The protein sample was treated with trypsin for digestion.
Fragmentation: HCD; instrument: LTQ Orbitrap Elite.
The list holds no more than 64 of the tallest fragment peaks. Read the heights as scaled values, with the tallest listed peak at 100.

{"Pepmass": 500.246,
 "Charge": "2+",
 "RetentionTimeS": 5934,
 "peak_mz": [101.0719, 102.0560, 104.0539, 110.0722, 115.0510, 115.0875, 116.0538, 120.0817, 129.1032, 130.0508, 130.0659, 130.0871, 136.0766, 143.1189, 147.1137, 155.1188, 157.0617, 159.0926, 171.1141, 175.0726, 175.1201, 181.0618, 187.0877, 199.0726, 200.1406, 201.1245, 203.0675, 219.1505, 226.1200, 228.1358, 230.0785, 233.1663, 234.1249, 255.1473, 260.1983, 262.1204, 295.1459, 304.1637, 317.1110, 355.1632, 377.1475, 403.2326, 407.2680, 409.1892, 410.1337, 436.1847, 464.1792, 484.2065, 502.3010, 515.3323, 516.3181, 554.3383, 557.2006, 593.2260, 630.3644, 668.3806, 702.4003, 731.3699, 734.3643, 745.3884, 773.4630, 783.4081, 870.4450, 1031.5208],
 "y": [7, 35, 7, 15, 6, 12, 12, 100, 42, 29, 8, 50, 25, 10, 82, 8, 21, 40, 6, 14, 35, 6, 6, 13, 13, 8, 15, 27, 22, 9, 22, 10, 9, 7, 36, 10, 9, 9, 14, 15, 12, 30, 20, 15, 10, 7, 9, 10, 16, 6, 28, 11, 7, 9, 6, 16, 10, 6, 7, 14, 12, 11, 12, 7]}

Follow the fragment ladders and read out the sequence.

The precursor sits at m/z 500.246 with charge 2+, so the neutral mass is 998.477 Da.

y ladder, starting at 19.018 for water plus a proton, read from the C-terminus:
y1 147.1137: +128.0959 = K
y2 260.1983: +113.0846 = L/I
y3 407.2680: +147.0697 = F
y4 554.3383: +147.0703 = F
y5 668.3806: +114.0423 = N
y6 783.4081: +115.0275 = D
y7 870.4450: +87.0369 = S
From the end of the y ladder to the whole peptide (MH+): 129.04 = perhaps E

b ions: N-terminus first, starting mass one proton (1.007):
b1 130.0508: +129.0435 = perhaps E
b(n) 593.2260: +463.1752 = residues not identified by this step
The whole peptide (MH+ - H2O) lies 388.25 above the last b ion, matching residues not identified by this step

What the steps support is <129.0435>SDNFFLK; they leave the rest open. L is written for L/I.

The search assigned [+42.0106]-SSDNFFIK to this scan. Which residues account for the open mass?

129.0435: [+42.0106]-S, 129.043 by calculation
Peptide mass: 998.471 Da (calculated).

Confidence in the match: firm, 99%
Identified fragments:
- a1+, 102.0560
- immonium F, 120.0817
- y1-H2O+, 129.1032
- b1+, 130.0508
- y1-NH3+, 130.0871
- y1+, 147.1137
- b2-H2O+, 199.0726
- y2+, 260.1983
- internal SDN, 317.1110
- internal DNF, 377.1475
- y3+, 407.2680
- internal NFF, 409.1892
- internal SDNF, 464.1792
- y4+, 554.3383
- b5+, 593.2260
- y5+, 668.3806
- y6+, 783.4081
- y7+, 870.4450